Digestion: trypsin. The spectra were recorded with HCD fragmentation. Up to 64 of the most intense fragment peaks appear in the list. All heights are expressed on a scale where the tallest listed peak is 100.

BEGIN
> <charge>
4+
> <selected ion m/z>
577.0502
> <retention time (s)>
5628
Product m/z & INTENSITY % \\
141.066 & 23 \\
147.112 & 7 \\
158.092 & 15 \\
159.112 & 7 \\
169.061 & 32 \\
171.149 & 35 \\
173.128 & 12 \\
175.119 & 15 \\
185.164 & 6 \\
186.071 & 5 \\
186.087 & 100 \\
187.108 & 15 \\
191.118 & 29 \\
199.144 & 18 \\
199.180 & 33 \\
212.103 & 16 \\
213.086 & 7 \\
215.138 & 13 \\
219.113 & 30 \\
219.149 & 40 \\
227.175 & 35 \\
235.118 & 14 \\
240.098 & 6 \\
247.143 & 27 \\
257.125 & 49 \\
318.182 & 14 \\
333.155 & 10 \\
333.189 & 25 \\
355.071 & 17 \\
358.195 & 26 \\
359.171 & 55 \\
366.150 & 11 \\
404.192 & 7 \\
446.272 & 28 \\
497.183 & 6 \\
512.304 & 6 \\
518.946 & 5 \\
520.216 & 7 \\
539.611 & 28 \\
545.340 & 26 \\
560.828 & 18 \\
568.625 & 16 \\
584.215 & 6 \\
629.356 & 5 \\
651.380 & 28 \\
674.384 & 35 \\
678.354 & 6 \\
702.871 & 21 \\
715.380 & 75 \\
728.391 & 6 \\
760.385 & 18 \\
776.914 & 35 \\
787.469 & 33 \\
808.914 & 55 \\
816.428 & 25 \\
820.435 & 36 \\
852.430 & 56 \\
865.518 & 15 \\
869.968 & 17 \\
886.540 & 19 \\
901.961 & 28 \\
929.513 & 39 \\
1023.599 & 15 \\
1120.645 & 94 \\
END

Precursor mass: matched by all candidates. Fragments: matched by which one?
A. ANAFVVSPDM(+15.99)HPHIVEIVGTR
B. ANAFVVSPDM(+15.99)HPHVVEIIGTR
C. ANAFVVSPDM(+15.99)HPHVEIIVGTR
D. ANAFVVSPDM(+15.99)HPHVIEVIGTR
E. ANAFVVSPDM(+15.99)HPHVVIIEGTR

It's D: ANAFVVSPDM(+15.99)HPHVIEVIGTR.

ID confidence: very strong, 99%
Assignments: {"a2": 158.092, "internal VS-28": 159.112, "b2-17": 169.061, "internal VV-28": 171.149, "y1": 175.119, "b2": 186.087, "internal VS": 187.108, "internal AF-28": 191.118, "internal VV": 199.144, "internal PD": 213.086, "internal AF": 219.113, "internal FV-28": 219.149, "internal HP": 235.118, "b3-17": 240.098, "internal FV": 247.143, "b3": 257.125, "internal AFV": 318.182, "internal NAF": 333.155, "y3": 333.189, "b4": 404.192, "y4": 446.272, "internal PDM(+15.99)H": 497.183, "y9(2+)": 512.304, "y14(3+)": 539.611, "y5": 545.340, "y10(2+)": 560.828, "y15(3+)": 568.625, "y11(2+)": 629.356, "y6": 674.384, "y12(2+)": 702.871, "y13-64(2+)": 728.391, "y13(2+)": 760.385, "y14-64(2+)": 776.914, "y7": 787.469, "y14(2+)": 808.914, "y15-64(2+)": 820.435, "y15(2+)": 852.430, "y16-64(2+)": 869.968, "y8": 886.540, "y16(2+)": 901.961, "y9": 1023.599, "y10": 1120.645}